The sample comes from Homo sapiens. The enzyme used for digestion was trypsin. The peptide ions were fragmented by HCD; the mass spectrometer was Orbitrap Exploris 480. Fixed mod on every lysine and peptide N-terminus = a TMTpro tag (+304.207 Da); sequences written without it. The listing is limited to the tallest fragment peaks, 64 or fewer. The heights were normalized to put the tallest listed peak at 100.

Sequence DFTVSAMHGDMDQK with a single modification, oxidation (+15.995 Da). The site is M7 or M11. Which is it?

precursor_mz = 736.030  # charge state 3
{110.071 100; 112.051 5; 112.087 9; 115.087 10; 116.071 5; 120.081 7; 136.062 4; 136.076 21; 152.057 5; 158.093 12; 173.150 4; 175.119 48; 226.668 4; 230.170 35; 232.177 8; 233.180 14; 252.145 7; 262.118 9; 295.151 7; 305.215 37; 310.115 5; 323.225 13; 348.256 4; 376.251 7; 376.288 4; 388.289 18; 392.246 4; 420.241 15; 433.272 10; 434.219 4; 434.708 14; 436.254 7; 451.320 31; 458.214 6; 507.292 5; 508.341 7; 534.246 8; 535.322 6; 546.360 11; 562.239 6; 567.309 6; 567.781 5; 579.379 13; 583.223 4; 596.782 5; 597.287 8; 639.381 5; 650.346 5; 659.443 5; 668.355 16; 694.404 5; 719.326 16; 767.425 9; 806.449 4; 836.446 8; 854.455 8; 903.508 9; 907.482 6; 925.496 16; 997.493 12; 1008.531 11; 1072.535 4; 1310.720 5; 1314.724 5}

Placement on M7 fits y7++ at 567.781, y6+ at 997.493 and b7+ at 1072.535; placement on M11 does not. M7 is the modified position, so the peptide reads DFTVSAM(+15.99)HGDMDQK.

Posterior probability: 99%
Interpreted peaks: y1+ = 451.320, y2+ = 579.379, y3+ = 694.404, y6+ = 997.493, y7++ = 567.781, b1+ = 420.241, b2+ = 567.309, b3+ = 668.355, b4+ = 767.425, b5+ = 854.455, b6+ = 925.496, b7+ = 1072.535, b3-H2O+ = 650.346, b5-H2O+ = 836.446, b6-H2O+ = 907.482, b7-CH4SO+ = 1008.531, a1+ = 392.246, internal HGD = 310.115, immonium H = 110.071, immonium F = 120.081, tag ion = 305.215